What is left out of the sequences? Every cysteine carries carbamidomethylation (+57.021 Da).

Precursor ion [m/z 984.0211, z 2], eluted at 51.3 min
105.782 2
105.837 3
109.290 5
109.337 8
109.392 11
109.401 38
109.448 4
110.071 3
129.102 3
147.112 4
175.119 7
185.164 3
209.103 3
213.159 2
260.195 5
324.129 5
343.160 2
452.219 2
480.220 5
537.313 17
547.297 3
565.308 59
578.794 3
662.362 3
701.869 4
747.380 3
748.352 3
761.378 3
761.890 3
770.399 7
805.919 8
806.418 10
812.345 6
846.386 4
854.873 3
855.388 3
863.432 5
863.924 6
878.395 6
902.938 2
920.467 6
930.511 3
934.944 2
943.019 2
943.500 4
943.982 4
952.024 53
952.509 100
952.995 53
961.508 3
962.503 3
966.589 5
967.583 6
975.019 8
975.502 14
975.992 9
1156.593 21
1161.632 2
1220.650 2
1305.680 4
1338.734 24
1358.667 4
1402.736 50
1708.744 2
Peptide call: LKDAHPGSTVTILTM(ox)GPGR, probability 0.99
Calculated monoisotopic mass: 1966.0306 Da
Mass error: -1.5 ppm
Explained intensity: 46%
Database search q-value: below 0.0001
Residues the ladder does not order: L1-K2, G7-S8, T9-V10, T11-I12, L13-G18
Assignments:
immonium H	110.071
y1+	175.119
int DAH	324.129
int PGST	343.160
a5+	537.313
b5-H2O+	547.297
b5+	565.308
b6+	662.362
y14++	701.869
y7+	747.380
y15-NH3++	761.890
y15++	770.399
y16++	805.919
b8+	806.418
y17++	863.432
y9-H2O+	943.500
parent-CH4SO++	952.024
y9+	961.508
parent-H2O++	975.019
parent-NH3++	975.502
y11+	1161.632
b12+	1220.650
y13+	1305.680
y14-CH4SO+	1338.734
y14+	1402.736

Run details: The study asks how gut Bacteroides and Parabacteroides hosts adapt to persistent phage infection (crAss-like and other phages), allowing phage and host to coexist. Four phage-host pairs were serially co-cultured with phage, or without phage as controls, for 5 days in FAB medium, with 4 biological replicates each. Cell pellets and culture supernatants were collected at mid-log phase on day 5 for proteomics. The sample was digested using trypsin. Mass spectrometer Orbitrap Exploris 480, fragmentation HCD.